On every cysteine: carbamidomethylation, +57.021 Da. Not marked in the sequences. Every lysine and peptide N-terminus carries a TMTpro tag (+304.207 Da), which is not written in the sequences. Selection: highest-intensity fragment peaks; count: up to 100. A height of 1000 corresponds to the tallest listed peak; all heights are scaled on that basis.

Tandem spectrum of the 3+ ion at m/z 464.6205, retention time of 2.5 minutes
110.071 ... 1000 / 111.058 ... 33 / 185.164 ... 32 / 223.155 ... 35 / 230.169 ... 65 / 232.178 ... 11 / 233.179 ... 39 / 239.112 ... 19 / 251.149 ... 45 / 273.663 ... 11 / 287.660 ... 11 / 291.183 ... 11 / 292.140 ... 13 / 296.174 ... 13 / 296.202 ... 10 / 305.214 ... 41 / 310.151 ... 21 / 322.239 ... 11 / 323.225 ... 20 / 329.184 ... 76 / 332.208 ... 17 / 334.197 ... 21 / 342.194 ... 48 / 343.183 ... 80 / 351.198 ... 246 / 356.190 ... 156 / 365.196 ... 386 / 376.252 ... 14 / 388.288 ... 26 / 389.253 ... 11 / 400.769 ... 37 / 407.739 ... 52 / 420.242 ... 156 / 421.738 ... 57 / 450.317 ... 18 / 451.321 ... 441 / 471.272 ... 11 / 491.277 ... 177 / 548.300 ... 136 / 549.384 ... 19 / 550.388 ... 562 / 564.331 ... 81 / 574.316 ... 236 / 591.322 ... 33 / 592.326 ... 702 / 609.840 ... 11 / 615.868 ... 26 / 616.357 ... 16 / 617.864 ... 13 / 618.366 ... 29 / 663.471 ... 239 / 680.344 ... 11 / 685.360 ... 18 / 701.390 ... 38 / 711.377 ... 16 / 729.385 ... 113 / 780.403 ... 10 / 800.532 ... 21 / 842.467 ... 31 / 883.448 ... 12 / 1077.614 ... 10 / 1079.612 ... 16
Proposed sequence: DATHLVK 0.99
PTMs: only the fixed ones
Molecular formula: C50[13C]14H108N12[15N]4O17
Calculated mass: 1390.8429 Da
Protein: S-formylglutathione hydrolase (ESD, P10768)
Protein positions: 203-209
Organism: Homo sapiens
Observed mass: 1390.840 Da
Annotated peaks: 451.321 y1; 550.388 y2; 663.471 y3; 800.532 y4; 400.769 y4^2+; 420.242 b1; 491.277 b2; 592.326 b3; 729.385 b4; 365.196 b4^2+; 842.467 b5; 421.738 b5^2+; 471.272 b6^2+; 574.316 b3-H2O; 711.377 b4-H2O; 356.190 b4-H2O^2+; 564.331 a3; 701.390 a4; 223.155 internal HL-CO; 239.112 internal TH; 251.149 internal HL; 292.140 internal ATH-H2O; 310.151 internal ATH; 110.071 H immonium; 305.214 intact tag

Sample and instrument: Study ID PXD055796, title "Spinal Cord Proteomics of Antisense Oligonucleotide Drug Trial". The sample is from Homo sapiens. Conditions of this sample: run type: fraction series; material: spinal cord tissue; extract: high-pH reversed-phase peptide fraction; fraction: 87. Digestion was done with trypsin. Recorded with HCD fragmentation (instrument: Orbitrap Astral).